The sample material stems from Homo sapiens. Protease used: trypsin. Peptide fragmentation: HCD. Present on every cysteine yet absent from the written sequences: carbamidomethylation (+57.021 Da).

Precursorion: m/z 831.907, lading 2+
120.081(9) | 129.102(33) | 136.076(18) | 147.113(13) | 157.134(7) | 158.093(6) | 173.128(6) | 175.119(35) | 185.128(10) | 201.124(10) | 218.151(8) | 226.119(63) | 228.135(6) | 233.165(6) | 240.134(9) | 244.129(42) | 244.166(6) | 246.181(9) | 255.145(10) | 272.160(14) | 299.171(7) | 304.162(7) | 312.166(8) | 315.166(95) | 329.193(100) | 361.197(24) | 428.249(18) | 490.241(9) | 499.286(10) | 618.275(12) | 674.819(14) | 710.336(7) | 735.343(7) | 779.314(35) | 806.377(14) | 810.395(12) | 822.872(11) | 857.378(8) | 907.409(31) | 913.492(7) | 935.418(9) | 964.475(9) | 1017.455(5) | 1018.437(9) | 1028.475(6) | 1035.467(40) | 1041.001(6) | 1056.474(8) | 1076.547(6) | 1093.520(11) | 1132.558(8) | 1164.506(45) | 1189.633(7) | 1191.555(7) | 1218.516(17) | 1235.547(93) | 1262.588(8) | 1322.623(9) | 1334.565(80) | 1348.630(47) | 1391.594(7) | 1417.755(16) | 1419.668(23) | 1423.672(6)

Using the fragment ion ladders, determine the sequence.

Precursor m/z 831.907, charge 2+, neutral mass 1661.799 Da.

From the C-terminus, the y series, with water plus one proton (19.018) as its origin:
y1 175.119: +156.101 = R
y2 361.197: +186.078 = W
y3 490.241: +129.044 = E
y5 779.314: +289.073 = maybe C(+57.02) + E; order not shown
y6 907.409: +128.095 = K
y7 1035.467: +128.058 = Q
y8 1164.506: +129.039 = E
y9 1235.547: +71.041 = A
y10 1348.630: +113.083 = L/I
y11 1419.668: +71.038 = A
Step from the last y ion to MH+: 243.14 = maybe D + K, or R + S; order not shown

The b series goes from the N-terminus, and its starting value is a proton (1.007):
b2 244.129: +243.122 = maybe D + K, or R + S; order not shown
b3 315.166: +71.037 = A
b4 428.249: +113.083 = L/I
b5 499.286: +71.037 = A

The steps fix <gap 243.122>ALAEQK<gap 289.073>EWR, where a mass stands for residues that they leave open. Leu and Ile weigh the same, so both are written L.

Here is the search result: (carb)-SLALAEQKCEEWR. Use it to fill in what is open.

243.122: (carb)-SL, 243.122 by calculation
289.073: C(cam)E, 289.073 by calculation
Calculated mass 1661.783 Da; observed 1661.799 Da.

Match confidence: 99%
Assigned peaks: 157.134 [internal LA-CO] | 158.093 [y1-NH3] | 175.119 [y1] | 185.128 [internal LA] | 226.119 [b2-H2O] | 244.129 [b2] | 315.166 [b3] | 361.197 [y2] | 428.249 [b4] | 490.241 [y3] | 499.286 [b5] | 618.275 [y9^2] | 674.819 [y10^2] | 710.336 [y11^2] | 779.314 [y5] | 907.409 [y6] | 1017.455 [y7-H2O] | 1018.437 [y7-NH3] | 1035.467 [y7] | 1164.506 [y8] | 1218.516 [y9-NH3] | 1235.547 [y9] | 1348.630 [y10] | 1419.668 [y11]